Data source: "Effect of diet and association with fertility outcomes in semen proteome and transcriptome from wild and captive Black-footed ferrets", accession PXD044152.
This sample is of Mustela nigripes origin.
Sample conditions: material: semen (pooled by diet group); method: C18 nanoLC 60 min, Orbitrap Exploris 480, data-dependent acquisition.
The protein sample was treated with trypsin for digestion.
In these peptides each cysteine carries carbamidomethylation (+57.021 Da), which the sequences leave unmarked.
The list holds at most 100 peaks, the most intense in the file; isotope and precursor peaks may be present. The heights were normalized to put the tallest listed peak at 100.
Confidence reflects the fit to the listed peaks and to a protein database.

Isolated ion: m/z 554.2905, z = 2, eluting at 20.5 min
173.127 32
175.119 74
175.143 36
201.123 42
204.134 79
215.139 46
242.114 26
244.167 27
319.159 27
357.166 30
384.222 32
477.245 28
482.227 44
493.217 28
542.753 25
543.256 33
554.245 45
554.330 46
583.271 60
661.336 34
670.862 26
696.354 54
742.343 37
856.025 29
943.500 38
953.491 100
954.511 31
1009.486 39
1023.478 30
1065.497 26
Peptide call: GPSGLLTYN[Deamidated]GK, confident, 99%
Calculated monoisotopic mass: 1106.5608 Da; Mass error: +5.1 ppm; Bonds covered: 7 of 10; Neutral mass: 1106.566 Da; Order not fixed by the main ion series: G1-P2, G4-L5, G10-K11
Identified fragments:
| m/z | ion |
|---|---|
| 204.134 | y2 |
| 242.114 | b3 |
| 319.159 | y3 |
| 477.245 | y9++ |
| 482.227 | y4 |
| 583.271 | y5 |
| 696.354 | y6 |
| 953.491 | y9 |